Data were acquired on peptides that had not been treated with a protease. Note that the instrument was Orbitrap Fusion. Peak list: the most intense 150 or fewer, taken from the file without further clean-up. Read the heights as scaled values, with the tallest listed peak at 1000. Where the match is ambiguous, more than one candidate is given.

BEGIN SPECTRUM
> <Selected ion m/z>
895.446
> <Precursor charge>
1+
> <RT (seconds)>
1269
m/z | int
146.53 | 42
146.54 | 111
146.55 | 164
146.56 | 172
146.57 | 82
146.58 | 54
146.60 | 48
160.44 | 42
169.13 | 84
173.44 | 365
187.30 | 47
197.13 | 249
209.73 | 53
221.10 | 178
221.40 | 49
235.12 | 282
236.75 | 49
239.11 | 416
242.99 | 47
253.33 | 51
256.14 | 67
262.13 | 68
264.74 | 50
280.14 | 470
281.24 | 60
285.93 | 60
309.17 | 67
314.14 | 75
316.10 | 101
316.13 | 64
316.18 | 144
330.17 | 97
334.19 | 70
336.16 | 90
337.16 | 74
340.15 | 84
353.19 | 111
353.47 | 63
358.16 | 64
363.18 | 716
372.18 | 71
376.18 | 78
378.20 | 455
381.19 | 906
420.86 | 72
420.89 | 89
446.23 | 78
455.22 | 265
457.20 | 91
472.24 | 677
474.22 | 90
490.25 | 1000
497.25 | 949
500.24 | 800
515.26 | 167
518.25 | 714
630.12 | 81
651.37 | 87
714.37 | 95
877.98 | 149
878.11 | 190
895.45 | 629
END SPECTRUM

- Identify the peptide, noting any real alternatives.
  AAHTHPVY
Assignment confidence: 98%

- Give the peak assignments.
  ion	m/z
b3	280.14
internal-HPV	334.19
a4	353.19
internal-HTH-H2O	358.16
b4-H2O	363.18
internal-HTH	376.18
y3	378.20
b4	381.19
a5	490.25
y4-H2O	497.25
b5-H2O	500.24
y4	515.26
b5	518.25
b7	714.37
precursor	895.45

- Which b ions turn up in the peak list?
  b3, b4, b5 and b7.

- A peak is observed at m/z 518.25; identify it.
  At m/z 518.25: b5, corresponding to the first 5 residues (AAHTH), charge 1+.

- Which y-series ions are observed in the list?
  y3 and y4.